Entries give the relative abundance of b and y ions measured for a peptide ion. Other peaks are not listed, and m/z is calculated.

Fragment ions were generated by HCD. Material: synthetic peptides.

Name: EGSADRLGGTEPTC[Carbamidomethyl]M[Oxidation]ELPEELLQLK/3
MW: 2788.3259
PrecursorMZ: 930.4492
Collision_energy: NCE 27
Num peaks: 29
147.1128 52 y1
260.1969 65 y2
388.2554 56 y3
485.2844 216 y8^2
501.3395 71 y4
537.2465 20 b11^2
541.8264 40 y9^2
614.4236 37 y5
616.2686 29 b6
716.3121 36 b14^2
729.3526 48 b7
743.4662 48 y6
759.8807 56 y12^2
786.3741 63 b8
789.8298 31 b15^2
843.3955 23 b9
854.3511 115 b16^2
858.9310 324 y14^2
872.5088 44 y7
910.8931 65 b17^2
944.4432 96 b10
969.5615 999 y8
1073.4858 546 b11
1082.6456 156 y9
1211.6882 96 y10
1271.5862 90 b13
1358.7236 60 y11
1431.6169 41 b14
1820.7789 24 b17

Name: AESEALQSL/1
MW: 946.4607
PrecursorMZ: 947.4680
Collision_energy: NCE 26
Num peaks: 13
132.1019 53 y1
201.0870 135 b2
288.1190 519 b3
347.1925 423 y3
417.1616 272 b4
460.2766 202 y4
488.1987 733 b5
531.3137 128 y5
601.2828 999 b6
660.3563 63 y6
729.3414 604 b7
747.3883 52 y7
816.3734 406 b8

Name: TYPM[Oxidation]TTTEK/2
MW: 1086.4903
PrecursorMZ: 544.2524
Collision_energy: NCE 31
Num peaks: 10
147.1128 21 y1
265.1183 100 b2
276.1554 3 y2
377.2031 9 y3
412.1969 999 y7^2
478.2508 12 y4
493.7286 31 y8^2
579.2985 56 y5
726.3339 44 y6
823.3866 612 y7

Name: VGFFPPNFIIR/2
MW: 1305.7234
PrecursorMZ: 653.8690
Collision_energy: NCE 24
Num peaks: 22
157.0972 14 b2
175.1190 12 y1
288.2030 7 y2
304.1656 339 b3
380.2292 16 y6^2
401.2871 7 y3
428.7556 732 y7^2
451.2340 101 b4
502.2898 169 y8^2
548.2867 28 b5
548.3555 5 y4
575.8240 15 y9^2
604.3348 5 y10^2
662.3984 5 y5
759.3824 5 b7
759.4512 137 y6
856.5040 999 y7
1003.5724 122 y8
1019.5349 4 b9
1132.6190 5 b10
1150.6407 18 y9
1207.6622 32 y10

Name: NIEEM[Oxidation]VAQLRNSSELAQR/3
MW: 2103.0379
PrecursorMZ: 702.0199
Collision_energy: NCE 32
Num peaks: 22
175.1190 93 y1
228.1343 223 b2
303.1775 15 y2
357.1768 101 b3
374.2146 26 y3
486.2195 27 b4
487.2987 77 y4
530.7783 79 y9^2
587.3204 107 y10^2
616.3413 20 y5
633.2549 11 b5
651.3497 179 y11^2
686.8682 439 y12^2
703.3734 40 y6
736.4024 332 y13^2
790.4053 13 y7
809.3805 13 b14^2
809.9201 210 y14^2
865.9225 33 b15^2
874.4414 377 y15^2
904.4483 47 y8
938.9627 999 y16^2

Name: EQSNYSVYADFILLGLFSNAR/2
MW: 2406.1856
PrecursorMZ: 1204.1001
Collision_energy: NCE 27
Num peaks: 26
175.1190 138 y1
246.1561 49 y2
258.1085 75 b2
345.1405 48 b3
360.1990 67 y3
447.2310 209 y4
459.1834 34 b4
594.2994 282 y5
622.2467 124 b5
707.3835 154 y6
709.2787 46 b6
764.4050 970 y7
808.3472 49 b7
877.4890 562 y8
971.4105 35 b8
990.5731 783 y9
1103.6571 279 y10
1157.4746 31 b10
1250.7256 300 y11
1304.5430 32 b11
1365.7526 417 y12
1436.7897 563 y13
1599.8529 999 y14
1698.9214 251 y15
1785.9534 414 y16
1949.0167 40 y17

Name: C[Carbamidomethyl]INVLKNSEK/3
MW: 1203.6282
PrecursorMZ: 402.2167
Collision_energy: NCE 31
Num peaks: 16
147.1128 461 y1
274.1220 310 b2
276.1554 55 y2
303.1663 107 y5^2
359.7083 220 y6^2
363.1874 331 y3
388.1649 547 b3
409.2425 220 y7^2
466.2640 831 y8^2
477.2303 864 y4
487.2333 267 b4
522.8060 268 y9^2
605.3253 832 y5
718.4094 999 y6
817.4778 221 y7
931.5208 99 y8

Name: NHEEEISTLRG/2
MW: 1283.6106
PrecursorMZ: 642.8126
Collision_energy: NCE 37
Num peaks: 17
232.1404 59 y2
252.1091 999 b2
345.2245 58 y3
381.1517 221 b3
420.1801 5 b7^2
446.2722 83 y4
510.1943 60 b4
533.3042 365 y5
585.7911 226 y10^2
605.2966 8 b10^2
639.2369 67 b5
646.3882 386 y6
752.3210 20 b6
775.4308 382 y7
904.4734 789 y8
1033.5160 972 y9
1170.5750 10 y10